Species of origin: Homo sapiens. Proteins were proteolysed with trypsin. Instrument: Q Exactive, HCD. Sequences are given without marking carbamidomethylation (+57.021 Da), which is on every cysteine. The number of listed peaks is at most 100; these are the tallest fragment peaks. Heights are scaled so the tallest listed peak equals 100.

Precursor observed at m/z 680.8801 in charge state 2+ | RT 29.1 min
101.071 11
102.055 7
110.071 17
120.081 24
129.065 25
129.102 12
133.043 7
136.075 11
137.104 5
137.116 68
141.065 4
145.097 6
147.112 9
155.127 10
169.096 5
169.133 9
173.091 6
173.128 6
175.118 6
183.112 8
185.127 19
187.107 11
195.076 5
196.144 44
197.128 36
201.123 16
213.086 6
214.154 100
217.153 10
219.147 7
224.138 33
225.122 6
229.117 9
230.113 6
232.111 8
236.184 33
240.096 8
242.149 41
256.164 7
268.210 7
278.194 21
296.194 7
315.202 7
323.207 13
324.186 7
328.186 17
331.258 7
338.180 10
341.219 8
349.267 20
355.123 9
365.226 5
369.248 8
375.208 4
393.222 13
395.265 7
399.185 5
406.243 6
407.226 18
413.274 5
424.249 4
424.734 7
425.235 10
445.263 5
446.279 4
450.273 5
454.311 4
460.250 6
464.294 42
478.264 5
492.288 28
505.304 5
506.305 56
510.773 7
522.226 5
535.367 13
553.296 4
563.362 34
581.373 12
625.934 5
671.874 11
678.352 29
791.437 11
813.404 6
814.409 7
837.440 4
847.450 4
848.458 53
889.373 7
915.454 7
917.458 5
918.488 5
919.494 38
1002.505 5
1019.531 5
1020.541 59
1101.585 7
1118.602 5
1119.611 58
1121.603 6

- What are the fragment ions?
  y1 +R(+10.01): 185.127
y2 +A: 256.164
y3 +L: 369.248
y4 +H: 506.305
y6 +GD: 678.352
y7 +L: 791.437
y8 +G: 848.458
y8++: 424.734
y9 +A: 919.494
y9++: 460.250
y10 +T: 1020.541
y10++: 510.773
y11 +V: 1119.611
b2 +QI: 242.149
b3 +V: 341.219
b11++: 553.296
b2-H2O: 224.138
b2-NH3: 225.122
b3-H2O: 323.207
b3-NH3: 324.186
b4-H2O: 424.249
b4-NH3: 425.235
b9-H2O: 837.440
a1: 101.071
a2: 214.154
p-H2O++: 671.874
int(AG): 129.065
int(TA-CO): 145.097
int(TA): 173.091
int(VT-CO): 173.128
int(VT-H2O): 183.112
int(VT): 201.123
int(TAG): 230.113
immonium H: 110.071

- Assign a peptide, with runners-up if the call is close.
  - QIVTAGLGDHLAR(+10.01) (confidence 0.99)

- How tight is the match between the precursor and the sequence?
  The m/z calculates to 680.8822, so the error is -3.1 ppm.